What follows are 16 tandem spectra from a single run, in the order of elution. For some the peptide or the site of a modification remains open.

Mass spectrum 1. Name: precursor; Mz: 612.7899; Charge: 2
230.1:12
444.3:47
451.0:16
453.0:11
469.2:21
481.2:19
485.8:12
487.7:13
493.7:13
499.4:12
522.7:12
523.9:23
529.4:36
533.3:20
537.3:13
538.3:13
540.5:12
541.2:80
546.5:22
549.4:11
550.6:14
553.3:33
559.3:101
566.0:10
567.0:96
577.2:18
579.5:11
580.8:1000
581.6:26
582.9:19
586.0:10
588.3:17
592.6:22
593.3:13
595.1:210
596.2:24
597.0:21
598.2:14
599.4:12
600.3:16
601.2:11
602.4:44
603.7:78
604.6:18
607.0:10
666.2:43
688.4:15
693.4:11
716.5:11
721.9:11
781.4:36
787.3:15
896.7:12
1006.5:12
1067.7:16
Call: [TMT6plex]-VDDESM[Oxidation]QR
Est. probability: 0.55
Other candidates: another sequence or form - 0.45
Identified fragments:
m/z 444.3: b2
m/z 541.2: b3-18
m/z 559.3: b3
m/z 603.7: precursor-18^2
m/z 666.2: y5
m/z 781.4: y6

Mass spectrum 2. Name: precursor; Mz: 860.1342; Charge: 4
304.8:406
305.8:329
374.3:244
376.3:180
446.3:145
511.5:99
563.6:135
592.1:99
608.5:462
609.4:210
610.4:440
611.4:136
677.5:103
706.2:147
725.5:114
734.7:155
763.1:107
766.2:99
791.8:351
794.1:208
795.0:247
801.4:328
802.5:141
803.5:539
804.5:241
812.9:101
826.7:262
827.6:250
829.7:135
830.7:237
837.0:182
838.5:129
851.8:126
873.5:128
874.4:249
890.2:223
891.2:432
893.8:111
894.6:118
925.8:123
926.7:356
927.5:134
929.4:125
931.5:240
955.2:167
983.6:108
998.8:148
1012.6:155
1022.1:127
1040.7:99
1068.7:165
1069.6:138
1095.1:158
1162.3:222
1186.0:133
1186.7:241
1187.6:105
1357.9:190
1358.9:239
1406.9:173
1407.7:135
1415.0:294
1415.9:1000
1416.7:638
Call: unassigned

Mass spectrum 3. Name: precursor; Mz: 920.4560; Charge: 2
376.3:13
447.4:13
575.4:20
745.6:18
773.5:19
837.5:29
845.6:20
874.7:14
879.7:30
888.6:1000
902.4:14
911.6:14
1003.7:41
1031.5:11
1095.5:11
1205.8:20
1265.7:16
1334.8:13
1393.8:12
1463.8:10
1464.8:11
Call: [TMT6plex]-M[Oxidation]EESDEEAVQAK[TMT6plex]
Est. probability: 0.90
Molecular formula: C70[13C]8H128N16[15N]2O30S
Mass error: +0.1 ppm
Explained intensity: 9%
Order not shown by the fragments: M1-D5, A8-V9
Identified fragments:
m/z 745.6: y5
m/z 837.5: b5
m/z 1003.7: y7
m/z 1265.7: b9
m/z 1393.8: b10
m/z 1464.8: b11

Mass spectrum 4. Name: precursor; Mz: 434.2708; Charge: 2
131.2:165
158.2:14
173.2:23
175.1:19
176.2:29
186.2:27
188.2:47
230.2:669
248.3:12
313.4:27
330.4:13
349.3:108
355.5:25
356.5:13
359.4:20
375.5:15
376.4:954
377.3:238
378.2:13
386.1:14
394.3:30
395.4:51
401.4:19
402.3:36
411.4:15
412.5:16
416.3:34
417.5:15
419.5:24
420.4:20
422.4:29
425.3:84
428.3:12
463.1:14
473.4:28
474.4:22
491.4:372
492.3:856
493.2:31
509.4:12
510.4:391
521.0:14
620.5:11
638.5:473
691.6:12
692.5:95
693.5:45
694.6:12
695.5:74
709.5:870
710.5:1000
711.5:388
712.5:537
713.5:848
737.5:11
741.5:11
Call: unidentified

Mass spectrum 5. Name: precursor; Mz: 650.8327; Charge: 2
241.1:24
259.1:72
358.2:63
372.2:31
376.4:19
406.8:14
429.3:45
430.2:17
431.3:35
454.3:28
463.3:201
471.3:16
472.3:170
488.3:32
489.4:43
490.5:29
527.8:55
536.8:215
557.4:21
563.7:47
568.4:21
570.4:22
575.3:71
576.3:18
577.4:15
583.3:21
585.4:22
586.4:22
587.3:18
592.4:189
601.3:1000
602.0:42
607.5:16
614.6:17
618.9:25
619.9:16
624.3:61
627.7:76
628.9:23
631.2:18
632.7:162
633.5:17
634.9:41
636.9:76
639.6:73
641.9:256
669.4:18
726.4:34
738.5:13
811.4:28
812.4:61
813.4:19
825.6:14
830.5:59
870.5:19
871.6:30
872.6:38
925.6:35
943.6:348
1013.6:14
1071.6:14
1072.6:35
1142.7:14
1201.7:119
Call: no confident match

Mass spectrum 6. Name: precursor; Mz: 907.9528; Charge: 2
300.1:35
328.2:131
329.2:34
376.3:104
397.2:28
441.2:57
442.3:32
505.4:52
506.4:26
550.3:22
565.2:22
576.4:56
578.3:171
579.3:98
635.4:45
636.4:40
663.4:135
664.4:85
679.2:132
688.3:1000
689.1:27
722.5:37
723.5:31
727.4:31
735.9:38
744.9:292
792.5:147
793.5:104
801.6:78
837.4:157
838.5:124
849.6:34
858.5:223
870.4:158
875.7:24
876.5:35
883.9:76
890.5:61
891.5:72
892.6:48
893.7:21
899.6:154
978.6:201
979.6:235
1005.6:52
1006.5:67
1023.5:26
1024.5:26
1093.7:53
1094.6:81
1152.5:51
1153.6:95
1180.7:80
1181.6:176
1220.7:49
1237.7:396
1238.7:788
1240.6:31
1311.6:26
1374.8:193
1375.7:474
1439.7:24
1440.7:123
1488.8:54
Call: unassigned

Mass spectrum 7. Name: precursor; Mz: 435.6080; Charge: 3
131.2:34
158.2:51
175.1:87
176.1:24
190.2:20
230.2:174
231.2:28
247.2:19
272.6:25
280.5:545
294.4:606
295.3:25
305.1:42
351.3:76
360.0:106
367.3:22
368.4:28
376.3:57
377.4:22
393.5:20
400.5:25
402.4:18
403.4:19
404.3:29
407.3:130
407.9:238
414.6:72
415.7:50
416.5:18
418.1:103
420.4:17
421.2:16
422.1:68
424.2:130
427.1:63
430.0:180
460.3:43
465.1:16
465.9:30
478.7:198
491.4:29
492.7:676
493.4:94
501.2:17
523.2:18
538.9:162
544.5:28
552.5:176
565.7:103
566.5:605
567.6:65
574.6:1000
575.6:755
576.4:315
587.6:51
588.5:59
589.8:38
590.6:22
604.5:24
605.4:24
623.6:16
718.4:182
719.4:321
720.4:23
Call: no confident match

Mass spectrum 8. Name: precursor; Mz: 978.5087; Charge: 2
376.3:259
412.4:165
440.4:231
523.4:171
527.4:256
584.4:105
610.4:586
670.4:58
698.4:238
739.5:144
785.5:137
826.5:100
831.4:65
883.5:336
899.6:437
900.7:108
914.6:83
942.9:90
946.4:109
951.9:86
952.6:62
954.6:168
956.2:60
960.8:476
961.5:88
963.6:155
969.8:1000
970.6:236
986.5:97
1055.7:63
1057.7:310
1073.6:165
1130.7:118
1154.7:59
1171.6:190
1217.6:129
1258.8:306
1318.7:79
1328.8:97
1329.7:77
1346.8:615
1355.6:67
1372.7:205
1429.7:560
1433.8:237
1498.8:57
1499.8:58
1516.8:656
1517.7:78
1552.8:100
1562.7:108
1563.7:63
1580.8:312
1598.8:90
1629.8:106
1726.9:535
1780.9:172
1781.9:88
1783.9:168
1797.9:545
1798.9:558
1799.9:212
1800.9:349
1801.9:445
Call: unknown

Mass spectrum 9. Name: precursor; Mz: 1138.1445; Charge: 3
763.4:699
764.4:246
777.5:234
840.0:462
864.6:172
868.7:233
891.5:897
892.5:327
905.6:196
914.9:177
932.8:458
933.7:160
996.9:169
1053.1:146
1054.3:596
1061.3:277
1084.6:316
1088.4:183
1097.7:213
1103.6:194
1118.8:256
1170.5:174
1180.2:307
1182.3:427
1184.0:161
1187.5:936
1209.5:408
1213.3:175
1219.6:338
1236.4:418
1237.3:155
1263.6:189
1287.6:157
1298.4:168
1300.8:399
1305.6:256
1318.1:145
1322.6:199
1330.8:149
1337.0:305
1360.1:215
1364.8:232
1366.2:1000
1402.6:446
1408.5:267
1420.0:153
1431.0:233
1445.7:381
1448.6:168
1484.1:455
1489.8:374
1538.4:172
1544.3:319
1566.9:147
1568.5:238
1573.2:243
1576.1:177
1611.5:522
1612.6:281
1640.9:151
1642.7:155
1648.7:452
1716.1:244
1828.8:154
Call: no peptide assigned

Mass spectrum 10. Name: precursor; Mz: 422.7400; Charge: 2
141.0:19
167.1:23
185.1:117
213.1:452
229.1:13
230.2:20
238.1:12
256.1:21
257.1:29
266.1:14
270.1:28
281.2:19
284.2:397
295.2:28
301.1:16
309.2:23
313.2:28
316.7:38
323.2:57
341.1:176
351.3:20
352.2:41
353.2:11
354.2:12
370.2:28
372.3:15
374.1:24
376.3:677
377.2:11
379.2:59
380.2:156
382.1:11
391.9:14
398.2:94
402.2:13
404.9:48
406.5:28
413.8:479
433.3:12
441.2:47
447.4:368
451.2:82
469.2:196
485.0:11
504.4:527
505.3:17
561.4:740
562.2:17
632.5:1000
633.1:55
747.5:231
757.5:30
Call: [Acetyl]-GPSGGAK[TMT6plex]
Est. probability: 0.30
Other candidates: [Acetyl]-GPSGAGK[TMT6plex] - 0.15; another sequence or form - 0.55
These differ by one swap of neighbours.
Identified fragments (first sequence):
m/z 256.1: a3
m/z 284.2: b3
m/z 313.2: a4
m/z 323.2: b4-18
m/z 341.1: b4
m/z 370.2: a5
m/z 376.3: y1
m/z 377.2: y1 13C
m/z 380.2: b5-18
m/z 398.2: b5
m/z 413.8: precursor-18^2
m/z 441.2: a6
m/z 447.4: y2
m/z 451.2: b6-18
m/z 469.2: b6
m/z 504.4: y3
m/z 505.3: y3 13C
m/z 561.4: y4

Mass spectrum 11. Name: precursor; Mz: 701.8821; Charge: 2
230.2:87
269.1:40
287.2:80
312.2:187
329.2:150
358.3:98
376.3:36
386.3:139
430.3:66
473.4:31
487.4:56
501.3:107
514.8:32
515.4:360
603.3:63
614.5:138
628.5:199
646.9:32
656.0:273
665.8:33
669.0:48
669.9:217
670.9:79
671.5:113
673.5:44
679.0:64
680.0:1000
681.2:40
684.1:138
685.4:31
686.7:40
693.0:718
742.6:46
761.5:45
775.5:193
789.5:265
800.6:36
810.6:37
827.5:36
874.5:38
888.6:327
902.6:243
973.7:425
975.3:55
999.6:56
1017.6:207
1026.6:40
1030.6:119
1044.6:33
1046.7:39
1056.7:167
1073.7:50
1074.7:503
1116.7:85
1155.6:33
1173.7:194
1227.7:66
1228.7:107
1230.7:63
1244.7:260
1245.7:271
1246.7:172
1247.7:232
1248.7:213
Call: no confident match

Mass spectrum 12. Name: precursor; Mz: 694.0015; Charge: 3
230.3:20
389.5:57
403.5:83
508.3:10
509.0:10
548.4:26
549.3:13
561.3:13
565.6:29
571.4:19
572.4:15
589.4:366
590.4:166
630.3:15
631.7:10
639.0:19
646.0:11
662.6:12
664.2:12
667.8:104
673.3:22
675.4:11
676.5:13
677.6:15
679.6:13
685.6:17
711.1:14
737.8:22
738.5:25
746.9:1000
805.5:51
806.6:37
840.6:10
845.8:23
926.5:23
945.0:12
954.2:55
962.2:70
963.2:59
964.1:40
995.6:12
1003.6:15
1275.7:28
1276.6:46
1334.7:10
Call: no reliable match

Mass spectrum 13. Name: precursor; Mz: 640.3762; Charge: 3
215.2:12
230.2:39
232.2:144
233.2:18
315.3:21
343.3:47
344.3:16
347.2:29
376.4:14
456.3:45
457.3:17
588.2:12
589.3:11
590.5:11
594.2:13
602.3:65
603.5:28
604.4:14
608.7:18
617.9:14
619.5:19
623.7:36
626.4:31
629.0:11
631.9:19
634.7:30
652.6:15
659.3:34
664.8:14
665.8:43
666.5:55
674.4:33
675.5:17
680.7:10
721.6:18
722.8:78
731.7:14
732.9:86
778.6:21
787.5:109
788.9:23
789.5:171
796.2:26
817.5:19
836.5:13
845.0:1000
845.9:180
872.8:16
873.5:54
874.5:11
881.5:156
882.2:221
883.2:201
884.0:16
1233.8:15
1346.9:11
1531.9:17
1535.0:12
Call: not identified

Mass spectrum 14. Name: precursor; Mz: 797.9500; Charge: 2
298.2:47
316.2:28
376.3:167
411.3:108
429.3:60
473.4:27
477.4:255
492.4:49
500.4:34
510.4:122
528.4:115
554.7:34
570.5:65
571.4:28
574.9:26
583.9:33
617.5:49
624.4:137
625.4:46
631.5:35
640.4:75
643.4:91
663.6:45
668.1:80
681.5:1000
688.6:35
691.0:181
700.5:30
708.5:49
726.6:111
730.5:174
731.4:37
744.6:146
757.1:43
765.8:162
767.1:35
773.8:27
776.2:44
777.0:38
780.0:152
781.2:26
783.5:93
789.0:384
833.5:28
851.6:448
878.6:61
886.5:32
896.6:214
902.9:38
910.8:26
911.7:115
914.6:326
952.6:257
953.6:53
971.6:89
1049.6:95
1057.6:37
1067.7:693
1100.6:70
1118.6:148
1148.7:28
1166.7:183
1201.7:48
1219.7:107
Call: not identified

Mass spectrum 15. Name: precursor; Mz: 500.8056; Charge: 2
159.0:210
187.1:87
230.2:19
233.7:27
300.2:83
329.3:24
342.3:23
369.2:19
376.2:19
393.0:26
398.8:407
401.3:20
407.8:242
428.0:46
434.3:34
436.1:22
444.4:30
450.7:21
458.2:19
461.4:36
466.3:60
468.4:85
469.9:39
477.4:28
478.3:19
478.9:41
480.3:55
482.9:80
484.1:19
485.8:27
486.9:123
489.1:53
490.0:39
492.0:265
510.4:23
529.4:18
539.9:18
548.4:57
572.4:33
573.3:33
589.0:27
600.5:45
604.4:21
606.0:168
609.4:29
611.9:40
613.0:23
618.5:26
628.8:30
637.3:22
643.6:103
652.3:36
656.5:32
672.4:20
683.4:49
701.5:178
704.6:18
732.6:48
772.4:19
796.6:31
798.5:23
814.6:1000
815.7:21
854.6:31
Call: unidentified

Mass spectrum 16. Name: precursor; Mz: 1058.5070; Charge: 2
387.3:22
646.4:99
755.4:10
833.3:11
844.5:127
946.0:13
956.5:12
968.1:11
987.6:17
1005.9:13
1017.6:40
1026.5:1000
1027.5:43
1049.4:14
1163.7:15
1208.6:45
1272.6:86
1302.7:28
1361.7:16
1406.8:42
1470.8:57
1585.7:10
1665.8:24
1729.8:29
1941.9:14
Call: [TMT6plex]-GMLDM[Oxidation]C[Carbamidomethyl]GFDTGALDVIR
Est. probability: 0.90
Molecular formula: C86[13C]4H147N22[15N]O29S3
Mass error: -0.3 ppm
Explained intensity: 25%
Order not shown by the fragments: G1-L3, M5-D9, T10-D14, V15-I16
Identified fragments:
m/z 387.3: y3
m/z 646.4: b4
m/z 844.5: y8
m/z 1272.6: b9
m/z 1470.8: y13
m/z 1585.7: y14
m/z 1729.8: b14
m/z 1941.9: b16

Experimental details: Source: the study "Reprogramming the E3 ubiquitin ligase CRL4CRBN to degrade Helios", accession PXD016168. The sample was sourced from Homo sapiens. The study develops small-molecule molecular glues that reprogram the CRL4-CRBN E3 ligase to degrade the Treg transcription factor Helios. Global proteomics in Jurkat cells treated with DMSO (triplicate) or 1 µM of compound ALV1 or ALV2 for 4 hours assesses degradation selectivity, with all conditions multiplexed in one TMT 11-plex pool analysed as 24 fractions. The digestion used trypsin. The spectra come from Orbitrap Fusion Lumos, and fragmentation was by CID. Fragment masses are of low resolution, good to about 0.5 m/z.